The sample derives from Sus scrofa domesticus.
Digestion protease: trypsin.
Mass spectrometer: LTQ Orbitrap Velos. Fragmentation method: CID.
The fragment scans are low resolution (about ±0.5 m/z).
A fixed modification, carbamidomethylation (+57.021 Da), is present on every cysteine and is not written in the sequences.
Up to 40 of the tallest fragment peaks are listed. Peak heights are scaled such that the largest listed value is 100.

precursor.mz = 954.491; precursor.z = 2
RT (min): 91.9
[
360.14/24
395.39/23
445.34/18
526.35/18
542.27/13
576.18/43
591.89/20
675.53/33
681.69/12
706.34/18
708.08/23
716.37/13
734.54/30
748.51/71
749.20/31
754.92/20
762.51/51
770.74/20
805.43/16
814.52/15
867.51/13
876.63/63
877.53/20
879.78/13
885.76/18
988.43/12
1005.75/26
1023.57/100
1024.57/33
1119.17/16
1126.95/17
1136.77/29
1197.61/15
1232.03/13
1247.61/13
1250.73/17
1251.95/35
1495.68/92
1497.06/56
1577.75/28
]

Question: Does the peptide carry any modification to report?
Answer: Yes, it has oxidation on M6.

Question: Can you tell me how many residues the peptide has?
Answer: 17 residues in total.

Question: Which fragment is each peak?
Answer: 1023.57 [y9]; 1495.68 [y13]; 748.51 [y13++]; 876.63 [y8]; 762.51 [y7]; 576.18 [y5]; 1251.95 [y11]; 1024.57 [y9 iso1]; 675.53 [y6]; 1136.77 [y10]; 1577.75 [b14]; 1005.75 [y9-H2O]; 395.39 [b4-H2O]; 877.53 [y8 iso1]; 445.34 [y4]; 885.76 [b8]; 867.51 [b8-H2O]

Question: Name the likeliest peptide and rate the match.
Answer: VLSLPM(+15.99)DLFNSVMNVGR 99%

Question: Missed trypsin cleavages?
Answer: Missed sites: 0.

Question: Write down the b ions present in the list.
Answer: b8 and b14.

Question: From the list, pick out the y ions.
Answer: y4, y5, y6, y7, y8, y9, y10, y11 and y13.

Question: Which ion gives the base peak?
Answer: Ion y9 is the peak at m/z 1023.57: the last 9 residues (FNSVMNVGR), charge 1+.